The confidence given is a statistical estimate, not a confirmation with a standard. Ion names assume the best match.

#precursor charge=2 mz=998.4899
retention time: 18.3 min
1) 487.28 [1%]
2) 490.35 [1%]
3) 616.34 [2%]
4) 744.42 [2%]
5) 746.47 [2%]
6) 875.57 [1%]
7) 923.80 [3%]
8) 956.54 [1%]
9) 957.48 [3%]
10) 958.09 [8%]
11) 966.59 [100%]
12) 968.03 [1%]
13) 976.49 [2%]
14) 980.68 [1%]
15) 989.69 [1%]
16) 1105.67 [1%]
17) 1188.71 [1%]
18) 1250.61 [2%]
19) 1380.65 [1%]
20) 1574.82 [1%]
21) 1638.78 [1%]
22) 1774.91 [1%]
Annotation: 490.35 [y2+ +NK[TMT6plex]] | 746.47 [y4+ +QQ] | 875.57 [y5+ +E] | 976.49 [y6+ +T] | 487.28 [b2+ +[TMT6plex]-QE] | 616.34 [b3+ +E] | 744.42 [b4+ +Q] | 1250.61 [b8+]
Candidate: [TMT6plex]-QEEQM[Oxidation]ETEQQNK[TMT6plex] - strong, 90%
Formula: C75[13C]8H136N20[15N]2O32S; Monoisotopic mass: 1994.9621 Da; Precursor error: +1.6 ppm; Explained intensity: 10%; Bond coverage: 7 of 11; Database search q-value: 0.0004; Source protein: PC4 and SFRS1-interacting protein (Psip1, Q99JF8); Protein positions: 316-327

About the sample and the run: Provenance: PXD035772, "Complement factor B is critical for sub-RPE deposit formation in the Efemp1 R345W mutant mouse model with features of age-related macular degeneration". organism=Mus musculus. Protease used: trypsin. Note that the data were acquired on Orbitrap Fusion Lumos with CID fragmentation. Fragment masses are of low resolution, good to about 0.5 m/z.